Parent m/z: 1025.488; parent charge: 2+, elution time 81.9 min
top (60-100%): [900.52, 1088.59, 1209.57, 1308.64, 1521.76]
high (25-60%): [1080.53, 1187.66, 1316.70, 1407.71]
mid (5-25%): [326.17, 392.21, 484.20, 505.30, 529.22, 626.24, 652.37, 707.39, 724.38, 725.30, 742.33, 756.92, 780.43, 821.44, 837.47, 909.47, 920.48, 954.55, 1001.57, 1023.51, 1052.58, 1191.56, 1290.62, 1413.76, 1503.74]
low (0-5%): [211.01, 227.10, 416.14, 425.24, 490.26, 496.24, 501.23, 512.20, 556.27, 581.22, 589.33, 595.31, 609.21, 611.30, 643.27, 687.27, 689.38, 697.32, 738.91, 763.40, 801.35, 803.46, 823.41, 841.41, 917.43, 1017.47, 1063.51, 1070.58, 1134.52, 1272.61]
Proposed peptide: GEDNINVVEGNEQFISASK
ID confidence: 0.99
Other contenders: none found
Mods: none; Formula: C86H136N24O34; Theoretical neutral mass: 2048.9651 Da; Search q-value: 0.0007; Protein: Serine protease 1 (PRSS1, P00760); Location: 74-92; Organism: Bos taurus; Neutral mass: 2048.961 Da; Termini: one end was not made by the enzyme
Annotated peaks: y4 392.21; b4 416.14; a5 501.23; y5 505.30; b5-NH3 512.20; b5 529.22; b6-NH3 626.24; b6 643.27; y6 652.37; b7 742.33; y7-NH3 763.40; y7 780.43; b8 841.41; y8 909.47; y9 1023.51; y10-NH3 1063.51; y10 1080.53; y11-H2O 1191.56; y11 1209.57; y12-H2O 1290.62; y12 1308.64; y13 1407.71; y14-H2O 1503.74; y14 1521.76

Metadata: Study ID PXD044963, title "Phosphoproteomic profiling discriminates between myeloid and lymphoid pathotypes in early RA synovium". The specimen is from Homo sapiens. Sample details: material: synovial tissue biopsy; clinical group: rheumatoid arthritis, myeloid pathotype; treatment: none (treatment-naive); extract: total proteome. Protease used: trypsin. Instrument | Q Exactive.